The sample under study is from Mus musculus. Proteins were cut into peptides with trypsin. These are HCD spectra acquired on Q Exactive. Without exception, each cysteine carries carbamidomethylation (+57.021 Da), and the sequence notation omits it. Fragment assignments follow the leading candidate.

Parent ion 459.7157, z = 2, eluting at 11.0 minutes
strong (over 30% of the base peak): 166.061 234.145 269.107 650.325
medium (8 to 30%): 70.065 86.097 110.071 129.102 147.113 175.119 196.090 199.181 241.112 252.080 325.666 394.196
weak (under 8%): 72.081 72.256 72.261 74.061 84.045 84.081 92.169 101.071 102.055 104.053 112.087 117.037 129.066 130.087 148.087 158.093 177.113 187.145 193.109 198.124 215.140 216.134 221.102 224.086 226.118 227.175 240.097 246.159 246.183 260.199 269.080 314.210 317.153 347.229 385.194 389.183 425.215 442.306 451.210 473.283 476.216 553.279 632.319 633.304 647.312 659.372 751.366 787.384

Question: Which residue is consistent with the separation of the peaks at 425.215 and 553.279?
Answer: Taking the difference yields 128.064, in agreement with glutamine (Q), residue mass 128.059.

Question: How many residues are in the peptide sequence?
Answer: The peptide has 7 residues.

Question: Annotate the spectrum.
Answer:
* 175.12 = y1 +R
* 425.22 = y3 +YS
* 553.28 = y4 +Q
* 650.33 = y5 +P
* 325.67 = y5²⁺
* 787.38 = y6 +H
* 394.20 = y6²⁺
* 269.11 = b2 +MH
* 158.09 = y1-NH3
* 632.32 = y5-H2O
* 633.30 = y5-NH3
* 317.15 = y5-NH3²⁺
* 385.19 = y6-H2O²⁺
* 241.11 = a2
* 198.12 = internal PQ-CO
* 226.12 = internal PQ
* 389.18 = internal PQY
* 476.22 = internal PQYS
* 70.07 = imm P
* 84.05 = imm Q-NH3
* 101.07 = imm Q
* 104.05 = imm M
* 110.07 = imm H
* 112.09 = imm R-NH3

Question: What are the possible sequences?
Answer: MHPQYSR
Match probability: 99%

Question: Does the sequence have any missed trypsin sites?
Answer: It has none.

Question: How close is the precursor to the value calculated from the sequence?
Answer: Error in ppm: -1.0 (calculated m/z 459.7162).

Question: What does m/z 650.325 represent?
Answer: You are looking at y5 at m/z 650.325, which corresponds to the last 5 residues (PQYSR), charge 1+.

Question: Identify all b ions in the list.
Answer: b2.